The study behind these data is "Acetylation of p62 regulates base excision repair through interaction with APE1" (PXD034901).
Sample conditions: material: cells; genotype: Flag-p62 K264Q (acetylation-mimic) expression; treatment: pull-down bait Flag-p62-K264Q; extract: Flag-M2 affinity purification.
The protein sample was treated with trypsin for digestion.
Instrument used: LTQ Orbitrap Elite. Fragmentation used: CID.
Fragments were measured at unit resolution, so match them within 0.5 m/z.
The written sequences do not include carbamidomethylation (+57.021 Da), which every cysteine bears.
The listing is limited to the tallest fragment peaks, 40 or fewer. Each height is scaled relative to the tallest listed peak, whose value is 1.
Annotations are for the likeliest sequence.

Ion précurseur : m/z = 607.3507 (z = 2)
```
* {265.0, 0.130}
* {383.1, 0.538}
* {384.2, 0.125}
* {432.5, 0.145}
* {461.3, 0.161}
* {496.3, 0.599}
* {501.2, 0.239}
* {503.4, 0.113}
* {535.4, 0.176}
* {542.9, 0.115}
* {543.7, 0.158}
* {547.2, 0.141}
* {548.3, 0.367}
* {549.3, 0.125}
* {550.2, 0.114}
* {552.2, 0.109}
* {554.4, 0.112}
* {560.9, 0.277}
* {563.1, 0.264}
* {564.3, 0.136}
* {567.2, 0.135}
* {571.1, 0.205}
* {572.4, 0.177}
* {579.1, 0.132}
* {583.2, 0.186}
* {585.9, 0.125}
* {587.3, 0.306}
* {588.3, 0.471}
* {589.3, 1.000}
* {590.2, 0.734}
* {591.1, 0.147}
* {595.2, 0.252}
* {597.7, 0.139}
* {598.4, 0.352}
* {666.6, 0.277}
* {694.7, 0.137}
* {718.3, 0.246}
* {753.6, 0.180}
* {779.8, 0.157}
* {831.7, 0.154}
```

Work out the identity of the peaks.
383.1 b4 | 384.2 b4 13C | 461.3 y3 | 496.3 b5 | 548.3 y4 | 549.3 y4 13C | 598.4 p-H2O++ | 666.6 b7 | 718.3 y6 | 753.6 b8 | 831.7 y7

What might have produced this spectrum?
{"[+27.9949]-VVGVLLGSWQK": "90%"}

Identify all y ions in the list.
y3, y4, y6 and y7.